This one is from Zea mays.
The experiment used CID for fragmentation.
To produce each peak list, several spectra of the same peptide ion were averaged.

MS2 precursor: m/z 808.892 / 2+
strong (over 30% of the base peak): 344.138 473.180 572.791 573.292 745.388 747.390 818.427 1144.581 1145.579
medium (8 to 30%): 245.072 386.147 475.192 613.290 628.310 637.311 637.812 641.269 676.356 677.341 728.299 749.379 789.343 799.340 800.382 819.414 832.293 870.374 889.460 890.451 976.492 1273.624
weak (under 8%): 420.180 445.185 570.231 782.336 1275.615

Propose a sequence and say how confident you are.
DEVEPASAAASNGTAVK - 0.99

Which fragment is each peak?
573.292 = y_13²⁺ iso1 | 572.791 = y_13²⁺ | 1145.579 = y_13 iso1 | 473.180 = b_4 | 1144.581 = y_13 | 344.138 = b_3 | 818.427 = y_9 | 747.390 = y_8 | 799.340 = b_8 | 976.492 = y_11 | 245.072 = b_2 | 889.460 = y_10 | 637.311 = y_14²⁺ | 870.374 = b_9 | 676.356 = y_7 | 728.299 = b_7 | 628.310 = y_14-H2O²⁺ | 641.269 = b_6 | 1273.624 = y_14 | 445.185 = a_4 | 570.231 = b_5

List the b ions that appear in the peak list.
b2, b3, b4, b5, b6, b7, b8 and b9.